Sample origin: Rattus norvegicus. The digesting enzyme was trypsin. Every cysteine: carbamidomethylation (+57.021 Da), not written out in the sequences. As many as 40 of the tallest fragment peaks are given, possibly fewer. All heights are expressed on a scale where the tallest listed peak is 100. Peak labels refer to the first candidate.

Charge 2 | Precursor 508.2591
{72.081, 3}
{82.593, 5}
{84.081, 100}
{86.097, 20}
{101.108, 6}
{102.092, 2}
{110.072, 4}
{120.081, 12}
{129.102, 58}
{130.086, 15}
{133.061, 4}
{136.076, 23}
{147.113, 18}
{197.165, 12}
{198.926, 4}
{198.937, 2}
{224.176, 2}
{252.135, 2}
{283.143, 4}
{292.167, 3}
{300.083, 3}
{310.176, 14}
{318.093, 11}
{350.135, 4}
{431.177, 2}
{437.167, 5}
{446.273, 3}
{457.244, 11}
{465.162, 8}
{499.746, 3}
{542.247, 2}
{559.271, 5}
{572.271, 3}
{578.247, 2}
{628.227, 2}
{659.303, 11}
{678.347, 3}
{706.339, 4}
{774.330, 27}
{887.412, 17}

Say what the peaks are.
147.113 is y1 +K, 310.176 is y2 +Y, 457.244 is y3 +F, 572.271 is y4 +D, 659.303 is y5 +S, 774.330 is y6 +D, 887.412 is y7 +I, 559.271 is b5, 706.339 is b6 +F, 129.102 is y1-18, 130.086 is y1-17, 292.167 is y2-18, 224.176 is b2-18, 542.247 is b5-17, 101.108 is a1, 678.347 is a6, 499.746 is prec-17^2, 300.083 is int. DSD-18, 318.093 is int. DSD, 350.135 is int. SDF, 431.177 is int. IDSD, 465.162 is int. DSDF, 84.081 is immonium K-17, 86.097 is immonium L/I, 120.081 is immonium F, 136.076 is immonium Y

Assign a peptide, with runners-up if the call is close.
KIDSDFYK
Chance of being right: 99%

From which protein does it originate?
Cystatin-related protein 1 (Andpro, P22282), residues 93 to 100; the same sequence is also encoded elsewhere (other genes: 3).

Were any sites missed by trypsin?
The count is 1, after K1.

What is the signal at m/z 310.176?
m/z 310.176 is labelled y2, which refers to the last 2 residues (YK), charge 1+.